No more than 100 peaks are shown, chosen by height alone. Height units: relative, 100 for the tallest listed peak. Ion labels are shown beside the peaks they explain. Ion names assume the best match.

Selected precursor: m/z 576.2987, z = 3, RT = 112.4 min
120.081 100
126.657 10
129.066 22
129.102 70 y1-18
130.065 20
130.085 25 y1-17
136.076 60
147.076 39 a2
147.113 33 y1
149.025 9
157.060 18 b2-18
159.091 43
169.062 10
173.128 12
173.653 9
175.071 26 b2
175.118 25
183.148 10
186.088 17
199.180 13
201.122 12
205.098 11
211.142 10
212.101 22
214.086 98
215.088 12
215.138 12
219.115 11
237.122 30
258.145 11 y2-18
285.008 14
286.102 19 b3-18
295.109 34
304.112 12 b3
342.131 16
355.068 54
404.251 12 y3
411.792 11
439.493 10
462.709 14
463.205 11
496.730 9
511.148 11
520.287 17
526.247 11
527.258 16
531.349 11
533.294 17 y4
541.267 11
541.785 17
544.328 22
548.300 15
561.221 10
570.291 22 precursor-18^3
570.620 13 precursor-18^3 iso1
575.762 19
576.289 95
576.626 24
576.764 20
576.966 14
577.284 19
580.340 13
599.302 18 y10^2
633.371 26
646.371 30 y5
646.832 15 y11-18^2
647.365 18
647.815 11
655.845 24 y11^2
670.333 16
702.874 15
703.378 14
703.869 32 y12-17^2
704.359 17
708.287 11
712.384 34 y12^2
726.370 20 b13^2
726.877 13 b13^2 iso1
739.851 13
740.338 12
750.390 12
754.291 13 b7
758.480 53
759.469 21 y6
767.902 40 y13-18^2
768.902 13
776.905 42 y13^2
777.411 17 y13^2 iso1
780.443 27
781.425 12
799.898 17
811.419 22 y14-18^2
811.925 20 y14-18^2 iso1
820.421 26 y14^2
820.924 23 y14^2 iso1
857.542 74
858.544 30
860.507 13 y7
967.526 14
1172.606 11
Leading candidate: SSELLDALTILEKEK and a calcium ion in place of two protons (+37.947 Da), position not fixed by the fragments (confidence 90%)
Protein match: Transcription termination/antitermination protein NusA (nusA, A0ABM5LWM3) | Neutral mass: 1725.874 Da

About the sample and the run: Taxon: Bacillus atrophaeus ATCC 9372. Cleavage enzyme: trypsin. MS used: Q Exactive HF.